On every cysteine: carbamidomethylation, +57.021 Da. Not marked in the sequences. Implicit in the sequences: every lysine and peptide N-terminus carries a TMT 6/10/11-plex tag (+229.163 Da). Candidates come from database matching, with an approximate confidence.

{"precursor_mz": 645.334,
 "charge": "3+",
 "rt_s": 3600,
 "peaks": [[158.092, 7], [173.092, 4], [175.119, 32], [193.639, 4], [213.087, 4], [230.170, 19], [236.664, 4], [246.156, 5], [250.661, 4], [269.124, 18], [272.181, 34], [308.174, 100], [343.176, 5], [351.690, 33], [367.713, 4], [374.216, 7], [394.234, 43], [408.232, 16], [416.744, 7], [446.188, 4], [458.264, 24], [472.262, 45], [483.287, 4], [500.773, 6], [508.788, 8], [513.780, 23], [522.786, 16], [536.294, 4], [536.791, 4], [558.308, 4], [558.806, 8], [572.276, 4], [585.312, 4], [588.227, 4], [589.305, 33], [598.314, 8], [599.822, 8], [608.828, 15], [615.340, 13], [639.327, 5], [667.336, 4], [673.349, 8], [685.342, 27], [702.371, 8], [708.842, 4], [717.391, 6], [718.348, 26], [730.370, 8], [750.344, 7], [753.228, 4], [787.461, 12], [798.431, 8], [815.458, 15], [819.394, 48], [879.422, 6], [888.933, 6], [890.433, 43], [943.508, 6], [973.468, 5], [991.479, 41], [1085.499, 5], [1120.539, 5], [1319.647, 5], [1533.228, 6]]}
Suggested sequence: RNN(+0.98)SLQTATENTQAR, very high, 98%
Chemical formula: C74[13C]4H133N26[15N]O30; Theoretical neutral mass: 1932.9816 Da; Explained intensity: 75%; Bonds covered: 14 of 14; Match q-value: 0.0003
Labelled peaks:
- b3++, 308.17
- y7+, 819.39
- b6++, 472.26
- y8+, 890.43
- y9+, 991.48
- y5+, 589.31
- b4++, 351.69
- y1+, 175.12
- b4-NH3+, 685.34
- y6+, 718.35
- b7-H2O++, 513.78
- intact tag, 230.17
- b7++, 522.79
- b5++, 408.23
- b9++, 608.83
- b5+, 815.46
- b3+, 615.34
- a5+, 787.46
- b4+, 702.37
- b10++, 673.35
- b9-H2O++, 599.82
- b3-NH3+, 598.31
- b5-NH3+, 798.43
- b11++, 730.37
- y3+, 374.22
- y1-NH3+, 158.09
- b6+, 943.51
- parent-H2O+++, 639.33
- y12+, 1319.65
- b4-NH3++, 343.18
- y2+, 246.16
- y9-H2O+, 973.47
- y5-NH3+, 572.28
- b2++, 250.66
- b8++, 558.31
- b2-NH3+, 483.29
- internal TENT, 446.19
- internal TA, 173.09
- b1++, 193.64
- y13-H2O++, 708.84

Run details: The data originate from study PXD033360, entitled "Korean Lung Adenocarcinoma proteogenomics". Material from Homo sapiens was analysed. Sample details: material: lung tissue; clinical group: never-smoker lung adenocarcinoma without EGFR or ALK alteration; extract: tryptic peptides, high-pH reversed-phase fraction, global proteome; fraction: 12. Proteolysis: trypsin. Fragmentation was carried out by HCD, with Q Exactive as the instrument.